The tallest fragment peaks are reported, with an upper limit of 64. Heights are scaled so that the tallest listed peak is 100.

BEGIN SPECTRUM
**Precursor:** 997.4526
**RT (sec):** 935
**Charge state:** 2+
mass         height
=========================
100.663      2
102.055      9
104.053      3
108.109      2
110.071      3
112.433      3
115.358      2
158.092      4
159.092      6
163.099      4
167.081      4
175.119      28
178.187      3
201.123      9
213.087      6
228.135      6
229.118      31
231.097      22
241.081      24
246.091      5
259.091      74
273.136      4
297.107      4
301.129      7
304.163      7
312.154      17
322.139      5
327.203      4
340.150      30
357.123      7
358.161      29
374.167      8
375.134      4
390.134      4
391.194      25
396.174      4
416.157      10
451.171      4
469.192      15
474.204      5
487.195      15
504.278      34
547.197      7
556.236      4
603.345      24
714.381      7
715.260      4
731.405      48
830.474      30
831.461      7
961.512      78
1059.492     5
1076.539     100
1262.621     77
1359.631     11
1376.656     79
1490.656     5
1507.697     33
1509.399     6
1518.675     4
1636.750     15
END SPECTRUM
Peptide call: EEVEMNWDMVQVLSER
Estimated probability: 99%
Mods: none | Error: -0.7 ppm | Backbone bonds with an ion: 14 of 15 | Observed mass: 1992.891 Da
What each peak is: 102.055 [a1+], 104.053 [M immonium], 158.092 [y1-NH3+], 159.092 [W immonium], 175.119 [y1+], 201.123 [internal LS], 228.135 [internal VQ], 229.118 [internal EV], 231.097 [a2+], 241.081 [b2-H2O+], 246.091 [internal MN], 259.091 [b2+], 273.136 [internal NW-CO], 301.129 [internal NW], 304.163 [y2+], 327.203 [internal VQV], 340.150 [b3-H2O+], 357.123 [internal EMN-H2O], 358.161 [b3+], 374.167 [y3-NH3+], 375.134 [internal EMN], 391.194 [y3+], 416.157 [internal NWD], 469.192 [b4-H2O+], 474.204 [internal VEMN], 504.278 [y4+], 547.197 [internal MNWD], 603.345 [y5+], 714.381 [y6-NH3+], 715.260 [b6-NH3+], 731.405 [y6+], 830.474 [y7+], 961.512 [y8+], 1076.539 [y9+], 1262.621 [y10+], 1359.631 [y11-NH3+], 1376.656 [y11+], 1507.697 [y12+], 1636.750 [y13+]

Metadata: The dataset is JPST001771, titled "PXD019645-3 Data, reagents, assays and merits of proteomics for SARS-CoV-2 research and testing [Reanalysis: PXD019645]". Sample conditions: material: cells. The proteins underwent trypsin digestion. MS instrument: Orbitrap Fusion Lumos.